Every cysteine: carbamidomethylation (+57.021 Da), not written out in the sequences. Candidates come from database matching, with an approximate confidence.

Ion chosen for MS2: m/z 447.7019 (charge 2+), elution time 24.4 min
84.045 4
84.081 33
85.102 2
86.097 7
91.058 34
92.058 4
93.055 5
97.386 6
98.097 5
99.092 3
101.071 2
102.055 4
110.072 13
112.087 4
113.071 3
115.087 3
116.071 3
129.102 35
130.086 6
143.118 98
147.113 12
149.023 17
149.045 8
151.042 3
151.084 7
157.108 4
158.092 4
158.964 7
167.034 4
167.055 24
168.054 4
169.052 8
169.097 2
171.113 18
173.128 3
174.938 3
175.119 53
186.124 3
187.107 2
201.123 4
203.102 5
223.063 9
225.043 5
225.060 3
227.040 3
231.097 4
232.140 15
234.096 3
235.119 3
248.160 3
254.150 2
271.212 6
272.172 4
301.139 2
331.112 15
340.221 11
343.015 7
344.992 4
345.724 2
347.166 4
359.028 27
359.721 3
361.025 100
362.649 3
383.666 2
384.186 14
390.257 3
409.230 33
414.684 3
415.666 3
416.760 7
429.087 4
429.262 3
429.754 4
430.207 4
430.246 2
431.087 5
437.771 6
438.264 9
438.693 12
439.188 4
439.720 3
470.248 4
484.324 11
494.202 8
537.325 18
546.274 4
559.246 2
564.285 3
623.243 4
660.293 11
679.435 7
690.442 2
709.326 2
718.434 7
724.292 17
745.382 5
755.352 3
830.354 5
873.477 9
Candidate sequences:
1) AVTEM(ox)N(deam)GR | 99%
Modifications: oxidation on M5 and deamidation on N6 | Precursor error: -2.3 ppm | Intensity explained: 29% | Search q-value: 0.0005 | Observed mass: 893.389 Da
Fragment matches:
a_2: 143.118
y_1: 175.119
b_2: 171.113
y_6: 724.292
y_2: 232.140
parent-H2O++: 438.693
y_6-CH4SO: 660.293
y_4: 494.202
y_3: 347.166
Imm-R-NH3: 112.087
y_4-CH4SO: 430.207
parent-NH3++: 439.188
Imm-E: 102.055
Imm-E-H2O: 84.045
y_1-NH3: 158.092
y_5: 623.243
y_1-H2O: 157.108
y_6++: 362.649
y_5-CH4SO: 559.246
b_3-H2O: 254.150

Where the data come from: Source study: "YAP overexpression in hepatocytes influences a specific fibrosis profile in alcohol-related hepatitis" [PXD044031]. The sample was prepared from Homo sapiens. The sample: material: liver tissue; extract: insoluble fraction (RIPA pellet re-extraction). Digestion enzyme: trypsin. Fragmentation: HCD; instrument: Q Exactive Plus.